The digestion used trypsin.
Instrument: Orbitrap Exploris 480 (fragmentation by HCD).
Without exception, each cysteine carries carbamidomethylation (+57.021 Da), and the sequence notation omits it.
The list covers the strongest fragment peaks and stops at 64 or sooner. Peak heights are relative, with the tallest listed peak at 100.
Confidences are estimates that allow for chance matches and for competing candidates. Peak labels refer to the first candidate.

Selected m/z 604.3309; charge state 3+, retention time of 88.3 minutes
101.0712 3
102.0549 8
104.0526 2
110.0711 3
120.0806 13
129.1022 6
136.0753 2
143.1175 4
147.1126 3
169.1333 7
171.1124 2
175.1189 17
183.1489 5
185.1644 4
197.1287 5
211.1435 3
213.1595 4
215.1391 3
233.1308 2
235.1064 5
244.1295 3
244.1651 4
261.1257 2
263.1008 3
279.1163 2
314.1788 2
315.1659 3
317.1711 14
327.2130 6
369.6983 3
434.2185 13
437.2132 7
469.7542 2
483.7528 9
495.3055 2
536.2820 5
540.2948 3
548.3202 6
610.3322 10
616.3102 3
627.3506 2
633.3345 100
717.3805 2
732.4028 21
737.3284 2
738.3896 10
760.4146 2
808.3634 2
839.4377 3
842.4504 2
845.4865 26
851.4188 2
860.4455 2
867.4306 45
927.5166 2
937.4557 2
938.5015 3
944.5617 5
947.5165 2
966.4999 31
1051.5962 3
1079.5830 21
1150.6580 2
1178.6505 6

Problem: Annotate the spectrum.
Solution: y1 (175.1189), y3 (437.2132), y4 (536.2820), y5 (633.3345), y5^2 (317.1711), y6 (732.4028), y7 (845.4865), y8 (944.5617), b2 (171.1124), b3 (327.2130), b5 (495.3055), b6 (610.3322), b7 (738.3896), b7^2 (369.6983), b8 (867.4306), b8^2 (434.2185), b9 (966.4999), b9^2 (483.7528), b10 (1079.5830), b10^2 (540.2948), b11 (1178.6505), y5-NH3 (616.3102), a2 (143.1175), a8 (839.4377), a9 (938.5015), a11 (1150.6580), VP-CO internal (169.1333), VL-CO internal (185.1644), VP internal (197.1287), VL internal (213.1595), FD-CO internal (235.1064), FD internal (263.1008), immonium Q (101.0712), immonium E (102.0549), immonium F (120.0806)

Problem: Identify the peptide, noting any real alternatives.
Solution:
1. AVRPADQEVLVPVFDR - high

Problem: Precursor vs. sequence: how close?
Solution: We calculate m/z 604.3319, so the error is -1.6 ppm.

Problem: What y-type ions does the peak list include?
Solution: y1, y3, y4, y5, y6, y7 and y8.

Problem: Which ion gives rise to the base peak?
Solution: m/z 633.3345 is assigned as y5, that is, the last 5 residues (PVFDR), charge 1+.

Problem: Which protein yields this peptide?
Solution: Nucleoside triphosphate hydrolase (RL0492, Q1MM17, Rhizobium johnstonii), residues 93 to 108 (not unique: other genes encoding it, 4).